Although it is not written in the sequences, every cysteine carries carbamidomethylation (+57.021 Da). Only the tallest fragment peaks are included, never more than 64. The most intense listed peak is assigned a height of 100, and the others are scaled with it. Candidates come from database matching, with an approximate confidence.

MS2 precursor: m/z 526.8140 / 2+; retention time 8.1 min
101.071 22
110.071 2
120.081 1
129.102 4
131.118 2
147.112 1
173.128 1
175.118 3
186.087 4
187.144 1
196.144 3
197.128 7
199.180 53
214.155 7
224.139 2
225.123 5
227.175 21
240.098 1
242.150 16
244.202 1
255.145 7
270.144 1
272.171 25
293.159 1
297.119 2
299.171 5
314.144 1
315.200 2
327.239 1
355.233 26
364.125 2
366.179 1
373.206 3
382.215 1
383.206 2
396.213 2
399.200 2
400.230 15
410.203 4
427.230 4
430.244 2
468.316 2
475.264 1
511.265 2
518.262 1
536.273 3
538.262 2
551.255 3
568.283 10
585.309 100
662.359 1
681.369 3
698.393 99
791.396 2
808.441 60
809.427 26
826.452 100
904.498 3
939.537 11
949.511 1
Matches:
* LLQLGQQPR (confidence 0.99)
Modifications: none; Molecular formula: C46H81N15O13; Precursor error: -0.4 ppm; Backbone bonds with an ion: 7 of 8
Assigned peaks:
| m/z | ion |
|---|---|
| 175.118 | y1 |
| 272.171 | y2 |
| 400.230 | y3 |
| 585.309 | y5 |
| 293.159 | y5(2+) |
| 698.393 | y6 |
| 826.452 | y7 |
| 939.537 | y8 |
| 227.175 | b2 |
| 355.233 | b3 |
| 468.316 | b4 |
| 255.145 | y2-NH3 |
| 383.206 | y3-NH3 |
| 511.265 | y4-NH3 |
| 568.283 | y5-NH3 |
| 681.369 | y6-NH3 |
| 809.427 | y7-NH3 |
| 199.180 | a2 |
| 327.239 | a3 |
| 186.087 | internal GQ |
| 214.155 | internal LQ-CO |
| 242.150 | internal LQ |
| 299.171 | internal QLG |
| 314.144 | internal GQQ |
| 427.230 | internal QLGQ |
| 101.071 | imm Q |

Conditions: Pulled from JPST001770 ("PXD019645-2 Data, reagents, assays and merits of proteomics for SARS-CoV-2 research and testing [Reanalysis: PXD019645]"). Digestion protease: trypsin. The spectra were recorded on Orbitrap Fusion Lumos.